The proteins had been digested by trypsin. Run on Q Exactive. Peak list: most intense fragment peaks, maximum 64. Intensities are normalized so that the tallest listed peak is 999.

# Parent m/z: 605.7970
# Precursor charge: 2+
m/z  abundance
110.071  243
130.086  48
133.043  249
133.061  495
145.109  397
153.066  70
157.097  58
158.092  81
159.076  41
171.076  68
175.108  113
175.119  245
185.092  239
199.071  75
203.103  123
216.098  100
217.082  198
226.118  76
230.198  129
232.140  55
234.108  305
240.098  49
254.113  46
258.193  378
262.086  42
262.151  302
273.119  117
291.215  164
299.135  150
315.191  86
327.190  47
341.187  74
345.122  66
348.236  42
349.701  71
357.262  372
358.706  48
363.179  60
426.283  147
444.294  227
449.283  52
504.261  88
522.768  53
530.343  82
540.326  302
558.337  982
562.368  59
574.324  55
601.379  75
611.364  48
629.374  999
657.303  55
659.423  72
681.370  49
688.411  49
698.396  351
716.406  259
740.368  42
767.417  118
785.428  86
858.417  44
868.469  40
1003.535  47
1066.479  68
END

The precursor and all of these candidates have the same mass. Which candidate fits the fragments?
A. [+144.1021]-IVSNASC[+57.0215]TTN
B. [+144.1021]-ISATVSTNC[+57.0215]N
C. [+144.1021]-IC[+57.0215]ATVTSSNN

Candidate A: [+144.1021]-IVSNASC[+57.0215]TTN.

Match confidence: confident
Interpreted peaks:
133.061: y1
234.108: y2
258.193: b1
357.262: b2
444.294: b3
558.337: b4
629.374: b5
716.406: b6
216.098: y2-H2O
217.082: y2-NH3
426.283: b3-H2O
540.326: b4-H2O
611.364: b5-H2O
698.396: b6-H2O
230.198: a1
530.343: a4
601.379: a5
688.411: a6
159.076: int AS
175.108: int TT-CO
185.092: int TT-H2O
203.103: int TT
262.086: int C[+57.0215]T
273.119: int SNA
133.043: imm(C(cam))
145.109: cleaved tag